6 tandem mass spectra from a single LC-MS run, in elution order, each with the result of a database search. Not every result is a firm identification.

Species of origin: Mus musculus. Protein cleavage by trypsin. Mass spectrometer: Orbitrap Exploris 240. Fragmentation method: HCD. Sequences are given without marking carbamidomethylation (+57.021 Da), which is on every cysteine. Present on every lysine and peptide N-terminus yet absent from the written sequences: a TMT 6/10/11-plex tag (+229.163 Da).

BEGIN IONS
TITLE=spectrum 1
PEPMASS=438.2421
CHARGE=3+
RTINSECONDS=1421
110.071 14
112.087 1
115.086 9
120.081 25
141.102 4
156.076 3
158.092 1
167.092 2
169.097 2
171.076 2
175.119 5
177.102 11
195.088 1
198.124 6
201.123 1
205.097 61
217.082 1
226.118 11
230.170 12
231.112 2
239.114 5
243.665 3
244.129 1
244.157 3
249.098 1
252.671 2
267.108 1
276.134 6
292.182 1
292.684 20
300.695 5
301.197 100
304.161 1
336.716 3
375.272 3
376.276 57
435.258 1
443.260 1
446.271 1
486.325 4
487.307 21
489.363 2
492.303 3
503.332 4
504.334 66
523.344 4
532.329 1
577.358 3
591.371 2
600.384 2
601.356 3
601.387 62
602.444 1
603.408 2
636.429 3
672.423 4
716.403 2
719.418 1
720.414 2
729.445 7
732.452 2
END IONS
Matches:
1) SGIPYLDYR (prob. 0.40)
Fragment matches:
m/z 112.087: imm(R-NH3)
m/z 158.092: y1-NH3
m/z 175.119: y1
m/z 230.170: tag ion
m/z 487.307: b3

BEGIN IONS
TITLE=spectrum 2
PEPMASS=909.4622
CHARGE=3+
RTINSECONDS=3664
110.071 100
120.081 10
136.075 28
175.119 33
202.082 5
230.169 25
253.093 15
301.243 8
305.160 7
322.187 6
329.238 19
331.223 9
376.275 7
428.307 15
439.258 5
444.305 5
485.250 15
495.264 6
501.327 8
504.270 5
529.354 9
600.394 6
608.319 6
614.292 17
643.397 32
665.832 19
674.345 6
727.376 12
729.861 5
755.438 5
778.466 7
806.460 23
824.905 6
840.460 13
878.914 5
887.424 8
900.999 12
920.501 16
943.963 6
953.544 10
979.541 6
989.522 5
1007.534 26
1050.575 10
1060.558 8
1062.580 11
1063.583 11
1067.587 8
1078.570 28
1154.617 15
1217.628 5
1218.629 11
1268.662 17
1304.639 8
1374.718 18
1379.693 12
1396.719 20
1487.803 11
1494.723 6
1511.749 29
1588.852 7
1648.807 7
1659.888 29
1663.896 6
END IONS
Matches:
1) VVTNYNSAHDQNSNLLIEYFR (prob. 0.99)
Mass error: -0.6 ppm; Backbone bonds with an ion: 20 of 20
Fragment matches:
m/z 110.071: imm(H)
m/z 120.081: imm(F)
m/z 136.075: imm(Y)
m/z 175.119: y1
m/z 202.082: internal NS
m/z 230.169: tag ion
m/z 253.093: internal HD
m/z 301.243: a1
m/z 305.160: y2-NH3
m/z 322.187: y2
m/z 329.238: b1
m/z 428.307: b2
m/z 485.250: y3
m/z 529.354: b3
m/z 608.319: b9²⁺
m/z 614.292: y4
m/z 643.397: b4
m/z 665.832: b10²⁺
m/z 727.376: y5
m/z 729.861: b11²⁺
m/z 778.466: a5
m/z 806.460: b5
m/z 824.905: y13²⁺
m/z 840.460: y6
m/z 878.914: b14-NH3²⁺
m/z 887.424: b14²⁺
m/z 920.501: b6
m/z 943.963: b15²⁺
m/z 953.544: y7
m/z 979.541: a7
m/z 989.522: b7-H2O
m/z 1007.534: b7
m/z 1050.575: a8
m/z 1060.558: b8-H2O
m/z 1067.587: y8
m/z 1078.570: b8
m/z 1154.617: y9
m/z 1268.662: y10
m/z 1379.693: y11-NH3
m/z 1396.719: y11
m/z 1494.723: y12-NH3
m/z 1511.749: y12
m/z 1648.807: y13

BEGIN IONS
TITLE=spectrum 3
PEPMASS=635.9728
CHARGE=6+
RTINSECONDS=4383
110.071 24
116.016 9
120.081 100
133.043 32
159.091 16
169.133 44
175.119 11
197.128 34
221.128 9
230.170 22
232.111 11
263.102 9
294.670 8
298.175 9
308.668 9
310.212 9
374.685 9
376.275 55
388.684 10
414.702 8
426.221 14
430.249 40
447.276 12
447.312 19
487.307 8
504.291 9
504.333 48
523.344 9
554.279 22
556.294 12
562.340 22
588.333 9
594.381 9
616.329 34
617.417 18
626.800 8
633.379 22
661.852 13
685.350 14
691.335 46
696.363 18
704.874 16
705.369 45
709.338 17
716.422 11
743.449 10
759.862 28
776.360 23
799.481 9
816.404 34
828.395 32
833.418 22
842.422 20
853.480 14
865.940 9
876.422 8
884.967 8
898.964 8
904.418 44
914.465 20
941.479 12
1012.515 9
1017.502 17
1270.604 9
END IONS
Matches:
1) AEWCQIFDGTDACVTPVLTFEEALHHQHNR (prob. 0.99)
Mass error: +1.3 ppm; Backbone bonds with an ion: 18 of 29
Fragment matches:
m/z 110.071: imm(H)
m/z 120.081: imm(F)
m/z 133.043: imm(C(cam))
m/z 159.091: imm(W)
m/z 169.133: internal PV-CO
m/z 175.119: y1
m/z 197.128: internal PV
m/z 230.170: tag ion
m/z 263.102: internal FD
m/z 298.175: internal VTP
m/z 310.212: internal PVL
m/z 414.702: y6²⁺
m/z 426.221: y3
m/z 430.249: b2
m/z 554.279: y4
m/z 588.333: a3
m/z 616.329: b3
m/z 626.800: y10-H2O²⁺
m/z 691.335: y5
m/z 709.338: y11²⁺
m/z 759.862: y12²⁺
m/z 776.360: b4
m/z 816.404: y13²⁺
m/z 828.395: y6
m/z 865.940: y14²⁺
m/z 876.422: a5
m/z 904.418: b5
m/z 914.465: y15²⁺
m/z 941.479: y7
m/z 1012.515: y8
m/z 1017.502: b6
m/z 1270.604: y10

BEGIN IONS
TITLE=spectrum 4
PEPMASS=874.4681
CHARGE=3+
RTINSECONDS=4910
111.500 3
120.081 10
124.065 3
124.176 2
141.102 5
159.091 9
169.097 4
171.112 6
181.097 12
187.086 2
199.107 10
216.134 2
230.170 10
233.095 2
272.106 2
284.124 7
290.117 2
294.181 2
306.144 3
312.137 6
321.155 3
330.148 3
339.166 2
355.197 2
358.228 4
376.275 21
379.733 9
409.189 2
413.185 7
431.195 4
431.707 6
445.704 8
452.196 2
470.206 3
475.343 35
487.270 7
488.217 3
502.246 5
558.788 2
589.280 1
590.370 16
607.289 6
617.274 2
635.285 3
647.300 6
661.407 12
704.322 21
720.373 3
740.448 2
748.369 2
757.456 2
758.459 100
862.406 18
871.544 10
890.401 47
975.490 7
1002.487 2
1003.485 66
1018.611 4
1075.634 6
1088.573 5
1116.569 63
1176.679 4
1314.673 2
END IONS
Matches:
1) QECGWLLPTMTGFLPADVK (prob. 0.99)
Mass error: +1.0 ppm; Backbone bonds with an ion: 17 of 18
Fragment matches:
m/z 120.081: imm(F)
m/z 141.102: internal PA-CO
m/z 159.091: imm(W)
m/z 169.097: internal PA
m/z 171.112: internal PT-CO
m/z 181.097: internal PT-H2O
m/z 199.107: internal PT
m/z 230.170: tag ion
m/z 233.095: internal TM
m/z 272.106: internal MTG-H2O
m/z 284.124: internal PAD
m/z 290.117: internal MTG
m/z 306.144: internal TGF
m/z 312.137: internal PTM-H2O
m/z 330.148: internal PTM
m/z 358.228: b1
m/z 376.275: y1
m/z 379.733: y5²⁺
m/z 431.195: internal PTMT
m/z 475.343: y2
m/z 487.270: b2
m/z 488.217: internal PTMTG
m/z 590.370: y3
m/z 635.285: internal PTMTGF
m/z 647.300: b3
m/z 661.407: y4
m/z 704.322: b4
m/z 740.448: y5-H2O
m/z 758.459: y5
m/z 862.406: a5
m/z 871.544: y6
m/z 890.401: b5
m/z 975.490: a6
m/z 1003.485: b6
m/z 1018.611: y7
m/z 1075.634: y8
m/z 1088.573: a7
m/z 1116.569: b7
m/z 1176.679: y9
m/z 1314.673: b9

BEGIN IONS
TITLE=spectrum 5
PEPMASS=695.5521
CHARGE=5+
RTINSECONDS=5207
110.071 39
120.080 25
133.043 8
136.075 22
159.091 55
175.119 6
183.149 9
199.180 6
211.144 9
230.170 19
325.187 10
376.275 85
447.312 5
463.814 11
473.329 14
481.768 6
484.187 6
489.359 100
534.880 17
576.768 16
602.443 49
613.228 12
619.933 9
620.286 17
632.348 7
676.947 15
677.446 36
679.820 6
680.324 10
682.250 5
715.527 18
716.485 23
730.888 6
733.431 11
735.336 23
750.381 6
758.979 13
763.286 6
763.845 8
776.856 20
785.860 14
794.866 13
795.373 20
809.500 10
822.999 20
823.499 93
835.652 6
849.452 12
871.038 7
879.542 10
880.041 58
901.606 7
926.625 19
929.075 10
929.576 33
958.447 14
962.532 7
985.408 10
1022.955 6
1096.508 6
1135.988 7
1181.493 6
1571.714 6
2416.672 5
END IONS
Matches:
1) DYWTYHGSFTTPPCEECIVWLLLK (prob. 0.90)
Mass error: -0.0 ppm; Backbone bonds with an ion: 9 of 23
Fragment matches:
m/z 110.071: imm(H)
m/z 120.080: imm(F)
m/z 133.043: imm(C(cam))
m/z 136.075: imm(Y)
m/z 159.091: imm(W)
m/z 230.170: tag ion
m/z 376.275: y1
m/z 484.187: internal PPCE
m/z 489.359: y2
m/z 576.768: b7²⁺
m/z 602.443: y3
m/z 613.228: internal PPCEE
m/z 620.286: b8²⁺
m/z 715.527: y4
m/z 735.336: b10-H2O²⁺
m/z 785.860: b11-H2O²⁺
m/z 794.866: b11²⁺
m/z 795.373: b11²⁺ iso1
m/z 901.606: y5
m/z 958.447: b5

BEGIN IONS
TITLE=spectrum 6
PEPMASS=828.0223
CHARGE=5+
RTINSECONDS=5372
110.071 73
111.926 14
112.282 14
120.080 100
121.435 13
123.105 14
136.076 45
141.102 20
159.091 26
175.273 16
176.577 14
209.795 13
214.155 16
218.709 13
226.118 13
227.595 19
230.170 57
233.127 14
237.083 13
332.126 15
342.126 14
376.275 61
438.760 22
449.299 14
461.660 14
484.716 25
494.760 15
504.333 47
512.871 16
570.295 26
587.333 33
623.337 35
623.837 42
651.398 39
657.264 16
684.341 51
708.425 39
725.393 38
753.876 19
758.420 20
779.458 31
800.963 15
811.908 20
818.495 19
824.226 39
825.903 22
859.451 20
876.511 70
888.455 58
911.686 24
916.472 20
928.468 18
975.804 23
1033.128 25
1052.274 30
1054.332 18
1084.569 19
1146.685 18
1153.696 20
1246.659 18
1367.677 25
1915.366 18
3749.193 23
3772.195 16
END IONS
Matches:
1) WTAHYPPGPMPWPVLGNLLHMDFQNMPAGFQK (prob. 0.90)
Mass error: -1.9 ppm; Backbone bonds with an ion: 11 of 31
Fragment matches:
m/z 110.071: imm(H)
m/z 120.080: imm(F)
m/z 136.076: imm(Y)
m/z 159.091: imm(W)
m/z 226.118: internal PAG
m/z 230.170: tag ion
m/z 376.275: y1
m/z 438.760: y6²⁺
m/z 504.333: y2
m/z 570.295: b8²⁺
m/z 651.398: y3
m/z 684.341: b10²⁺
m/z 708.425: y4
m/z 725.393: b4
m/z 779.458: y5
m/z 825.903: b12²⁺
m/z 876.511: y6
m/z 888.455: b5
m/z 1367.677: b10